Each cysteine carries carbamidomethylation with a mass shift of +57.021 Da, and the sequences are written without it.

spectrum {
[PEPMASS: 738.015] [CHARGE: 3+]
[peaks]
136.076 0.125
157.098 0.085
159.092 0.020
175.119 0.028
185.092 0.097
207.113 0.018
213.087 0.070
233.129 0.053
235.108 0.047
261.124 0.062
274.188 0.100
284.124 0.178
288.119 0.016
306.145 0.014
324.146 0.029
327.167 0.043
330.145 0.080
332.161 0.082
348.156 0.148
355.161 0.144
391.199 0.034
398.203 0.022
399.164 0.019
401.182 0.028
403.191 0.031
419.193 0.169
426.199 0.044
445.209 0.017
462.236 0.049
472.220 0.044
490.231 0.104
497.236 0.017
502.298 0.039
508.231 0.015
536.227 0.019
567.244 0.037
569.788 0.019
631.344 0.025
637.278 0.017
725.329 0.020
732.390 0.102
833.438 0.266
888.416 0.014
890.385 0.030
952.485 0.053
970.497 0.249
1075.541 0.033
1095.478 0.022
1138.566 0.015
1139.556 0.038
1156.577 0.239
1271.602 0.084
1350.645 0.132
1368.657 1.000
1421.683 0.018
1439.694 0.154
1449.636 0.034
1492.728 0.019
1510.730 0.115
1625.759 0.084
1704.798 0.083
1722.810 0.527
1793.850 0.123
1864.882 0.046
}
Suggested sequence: SPYAAPDAAPDWHTTEVEVR
ID confidence: high, 99%
Mods: none
Bonds covered: 17 of 19
Protein match: Transcription elongation factor SPT5 (LOC113493058, A0A7E5VEG3)
Location: 951-970
Species: Trichoplusia ni
Observed mass: 2211.023 Da
Order taken from the database: S1-P2, V17-E18
Assigned peaks: 175.119 [y1]; 274.188 [y2]; 502.298 [y4]; 631.344 [y5]; 732.390 [y6]; 833.438 [y7]; 970.497 [y8]; 1156.577 [y9]; 1271.602 [y10]; 1368.657 [y11]; 1439.694 [y12]; 1510.730 [y13]; 1625.759 [y14]; 1722.810 [y15]; 1793.850 [y16]; 1864.882 [y17]; 185.092 [b2]; 348.156 [b3]; 419.193 [b4]; 490.231 [b5]; 952.485 [y8-18]; 1138.566 [y9-18]; 1139.556 [y9-17]; 569.788 [y9-18^2+]; 1350.645 [y11-18]; 1421.683 [y12-18]; 1492.728 [y13-18]; 1704.798 [y15-18]; 888.416 [y16-18^2+]; 330.145 [b3-18]; 401.182 [b4-18]; 472.220 [b5-18]; 157.098 [a2]; 391.199 [a4]; 462.236 [a5]; 207.113 [YA-28 internal]; 213.087 [PD internal]; 233.129 [PY-28 internal]; 235.108 [YA internal]; 261.124 [PY internal]; 284.124 [APD internal]; 306.145 [YAA internal]; 324.146 [WH internal]; 332.161 [PYA internal]; 355.161 [AAPD internal]; 399.164 [PDW internal]; 536.227 [PDWH internal]; 567.244 [PDAAPD internal]; 637.278 [PDWHT internal]; 136.076 [immonium Y]; 159.092 [immonium W]

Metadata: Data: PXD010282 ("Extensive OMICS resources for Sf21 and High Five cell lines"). Organisms in this study: Spodoptera frugiperda and Trichoplusia ni. Recorded for this sample: strain: High Five; material: cells; extract: tryptic peptides, high pH reversed-phase prefractionated; method: MaxQuant Andromeda peak list, HCD FTMS. The digesting enzyme was trypsin. The software merged each recognised isotope cluster into one peak at charge 1.